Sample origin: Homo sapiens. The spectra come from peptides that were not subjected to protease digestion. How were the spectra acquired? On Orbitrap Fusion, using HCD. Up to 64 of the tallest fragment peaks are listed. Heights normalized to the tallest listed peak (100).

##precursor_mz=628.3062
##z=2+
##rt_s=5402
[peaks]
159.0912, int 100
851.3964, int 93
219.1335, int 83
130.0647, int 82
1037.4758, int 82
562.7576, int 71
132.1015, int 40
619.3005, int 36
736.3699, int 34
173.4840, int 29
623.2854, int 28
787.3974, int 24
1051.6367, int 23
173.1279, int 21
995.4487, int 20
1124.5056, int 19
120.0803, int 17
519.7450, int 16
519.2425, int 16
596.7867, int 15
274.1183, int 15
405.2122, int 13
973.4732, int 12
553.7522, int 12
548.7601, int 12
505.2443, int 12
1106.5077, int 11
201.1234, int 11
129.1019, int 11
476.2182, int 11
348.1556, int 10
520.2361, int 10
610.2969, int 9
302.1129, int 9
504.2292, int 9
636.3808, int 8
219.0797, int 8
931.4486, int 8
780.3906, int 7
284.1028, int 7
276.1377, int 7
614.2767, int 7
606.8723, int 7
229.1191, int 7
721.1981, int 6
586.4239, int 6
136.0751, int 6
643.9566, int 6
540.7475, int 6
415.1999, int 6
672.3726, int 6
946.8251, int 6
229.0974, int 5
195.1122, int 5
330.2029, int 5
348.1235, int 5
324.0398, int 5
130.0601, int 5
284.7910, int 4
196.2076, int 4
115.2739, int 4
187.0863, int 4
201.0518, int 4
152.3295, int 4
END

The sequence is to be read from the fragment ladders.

Precursor m/z = 628.3062, charge = 2+, neutral mass = 1254.598 Da.

Take water plus a proton (19.018) as the start and read the y series from the C-terminus:
y1 132.1015: +113.0837 = L/I
y2 219.1335: +87.0320 = S
y3 405.2122: +186.0787 = W
y4 520.2361: +115.0239 = D
y6 780.3906: +260.1545 = a gap (could be F + L/I, in either order)
From the last y ion to the whole peptide (MH+): 475.21 = a gap (residues unknown)

Here is the b series, read from the N-terminus and starting from a proton (1.007):
b2 276.1377: +275.1304 = a gap (could be F + Q, or K + M(+15.99), in either order)
b4 476.2182: +200.0805 = a gap (could be A + E, or C + P, in either order)
b5 623.2854: +147.0672 = F
b6 736.3699: +113.0845 = L/I
b7 851.3964: +115.0265 = D
b8 1037.4758: +186.0794 = W
b9 1124.5056: +87.0298 = S
Gap between the last b ion and the whole peptide (MH+, less water): 113.09 = L/I

Reading, N- to C-terminus: [275.1304][200.0805]FLDWSL (unresolved stretches are given as masses). Read L as L or I.

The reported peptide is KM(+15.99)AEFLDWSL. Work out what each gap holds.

275.1304 Da is KM(+15.99), whose residues add up to 275.130.
200.0805 Da is AE, whose residues add up to 200.080.
Whole peptide: calculated 1254.595 Da, measured 1254.598.

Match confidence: very high
Marked peaks:
Imm-W	159.0912
b7+	851.3964
y2+	219.1335
b8+	1037.4758
b9++	562.7576
y1+	132.1015
precursor-H2O++	619.3005
b6+	736.3699
b5+	623.2854
b7-CH4SO+	787.3974
b9+	1124.5056
Imm-F	120.0803
b8++ M+1	519.7450
b8++	519.2425
internal WS	274.1183
y3+	405.2122
b8-CH4SO+	973.4732
b9-H2O++	553.7522
b9-H2O+	1106.5077
y2-H2O+	201.1234
b4+	476.2182
internal AEF	348.1556
y4+	520.2361
internal DW	302.1129
internal M(+15.99)A	219.0797
y6+	780.3906
b2+	276.1377
internal LD	229.1191
internal LDW	415.1999
b6-CH4SO+	672.3726
internal M(+15.99)AE	348.1235